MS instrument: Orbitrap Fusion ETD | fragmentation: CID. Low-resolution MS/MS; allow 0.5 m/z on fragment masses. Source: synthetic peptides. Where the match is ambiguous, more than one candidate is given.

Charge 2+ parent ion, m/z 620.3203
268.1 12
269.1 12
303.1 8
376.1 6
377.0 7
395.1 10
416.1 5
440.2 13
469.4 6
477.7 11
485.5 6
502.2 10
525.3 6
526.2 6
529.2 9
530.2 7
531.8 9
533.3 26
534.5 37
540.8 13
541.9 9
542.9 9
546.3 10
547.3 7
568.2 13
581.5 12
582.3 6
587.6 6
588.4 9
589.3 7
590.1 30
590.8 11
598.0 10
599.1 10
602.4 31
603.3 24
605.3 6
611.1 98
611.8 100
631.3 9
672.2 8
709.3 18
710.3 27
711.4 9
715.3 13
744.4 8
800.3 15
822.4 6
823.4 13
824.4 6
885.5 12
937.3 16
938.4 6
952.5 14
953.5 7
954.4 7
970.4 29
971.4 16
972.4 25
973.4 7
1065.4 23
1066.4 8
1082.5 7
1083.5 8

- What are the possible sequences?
  (pyro)-QRSGLFQHQR (prob. 0.99)

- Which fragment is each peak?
  268.1 b(2)
303.1 y(2)
395.1 b(4)-NH3
440.2 y(3)
525.3 b(5)
533.3 b(9)++
568.2 y(4)
611.1 p-H2O++
672.2 b(6)
715.3 y(5)
800.3 b(7)
885.5 y(7)
937.3 b(8)
938.4 b(8) M+1
972.4 y(8)
973.4 y(8) M+1
1065.4 b(9)
1066.4 b(9) M+1

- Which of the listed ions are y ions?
  y2, y3, y4, y5, y7 and y8.

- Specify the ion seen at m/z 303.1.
  m/z 303.1, ion y(2), the last 2 residues (QR), charge 1+.